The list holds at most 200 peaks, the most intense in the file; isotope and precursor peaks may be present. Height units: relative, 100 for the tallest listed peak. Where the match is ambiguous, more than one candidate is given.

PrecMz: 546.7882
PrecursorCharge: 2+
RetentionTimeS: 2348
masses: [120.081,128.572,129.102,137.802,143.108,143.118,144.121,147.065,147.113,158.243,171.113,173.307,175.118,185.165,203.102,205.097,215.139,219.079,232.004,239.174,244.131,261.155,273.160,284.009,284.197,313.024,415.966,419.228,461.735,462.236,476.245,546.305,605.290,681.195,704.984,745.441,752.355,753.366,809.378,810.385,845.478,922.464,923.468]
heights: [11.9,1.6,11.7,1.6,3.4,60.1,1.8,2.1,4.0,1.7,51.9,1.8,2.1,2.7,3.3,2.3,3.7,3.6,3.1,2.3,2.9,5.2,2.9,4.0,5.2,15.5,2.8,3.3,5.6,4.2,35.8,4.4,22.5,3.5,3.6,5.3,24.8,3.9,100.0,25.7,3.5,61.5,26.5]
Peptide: AVLGFEGSANK
P(correct): 99%
Chemical formula: C48H77N13O16 | Calculated monoisotopic mass: 1091.5611 Da | Intensity explained: 86% | Cleavages seen: 8 of 10 | Precursor neutral mass: 1091.562 Da | Stretches of unproven order: A1-V2, S8-A9
Identified fragments: F immonium = 120.081, y1-H2O = 129.102, a2 = 143.118, a2 M+1 = 144.121, y1 = 147.113, b2 = 171.113, internal GF = 205.097, y2-NH3 = 244.131, y2 = 261.155, b3 = 284.197, y4 = 419.228, y9++ = 461.735, y9++ M+1 = 462.236, y5 = 476.245, y6 = 605.290, y7 = 752.355, y7 M+1 = 753.366, y8 = 809.378, y8 M+1 = 810.385, y9 = 922.464, y9 M+1 = 923.468

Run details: Sample from Homo sapiens. The data were collected using HCD fragmentation.